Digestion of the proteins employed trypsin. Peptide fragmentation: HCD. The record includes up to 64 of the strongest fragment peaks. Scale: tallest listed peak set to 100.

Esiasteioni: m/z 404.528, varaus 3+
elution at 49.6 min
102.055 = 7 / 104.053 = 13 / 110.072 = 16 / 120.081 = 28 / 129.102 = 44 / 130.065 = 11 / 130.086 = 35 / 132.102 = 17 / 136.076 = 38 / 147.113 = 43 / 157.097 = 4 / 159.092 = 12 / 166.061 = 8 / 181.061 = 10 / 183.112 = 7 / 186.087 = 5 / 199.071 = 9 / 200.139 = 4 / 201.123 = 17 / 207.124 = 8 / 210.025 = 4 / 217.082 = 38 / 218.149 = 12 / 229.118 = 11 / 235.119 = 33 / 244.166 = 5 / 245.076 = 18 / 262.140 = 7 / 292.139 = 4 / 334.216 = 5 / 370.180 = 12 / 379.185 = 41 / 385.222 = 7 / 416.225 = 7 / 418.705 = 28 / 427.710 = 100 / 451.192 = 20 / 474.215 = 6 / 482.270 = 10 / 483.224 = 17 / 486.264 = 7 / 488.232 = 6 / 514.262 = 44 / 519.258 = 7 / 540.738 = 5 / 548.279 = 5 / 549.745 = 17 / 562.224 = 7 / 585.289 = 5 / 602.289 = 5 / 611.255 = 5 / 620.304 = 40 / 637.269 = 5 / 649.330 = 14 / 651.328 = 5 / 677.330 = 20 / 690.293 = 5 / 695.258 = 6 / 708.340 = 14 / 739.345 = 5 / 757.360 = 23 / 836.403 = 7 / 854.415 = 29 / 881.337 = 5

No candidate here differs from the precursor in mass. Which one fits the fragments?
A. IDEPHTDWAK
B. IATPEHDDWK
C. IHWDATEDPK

IDEPHTDWAK, option A.

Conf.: 0.99
Fragment annotation: 102.055 (immonium E), 110.072 (immonium H), 129.102 (y1-18), 130.086 (y1-17), 147.113 (y1), 159.092 (immonium W), 199.071 (int. TD-18), 200.139 (y2-18), 201.123 (a2), 207.124 (int. PH-28), 217.082 (int. TD), 218.149 (y2), 229.118 (b2), 235.119 (int. PH), 245.076 (int. DE), 370.180 (y6-18^2+), 379.185 (y6^2+), 418.705 (y7-18^2+), 427.710 (y7^2+), 451.192 (int. PHTD), 483.224 (y8-18^2+), 519.258 (y4), 540.738 (y9-18^2+), 549.745 (y9^2+), 602.289 (y5-18), 620.304 (y5), 637.269 (int. PHTDW), 739.345 (y6-18), 757.360 (y6), 836.403 (y7-18), 854.415 (y7)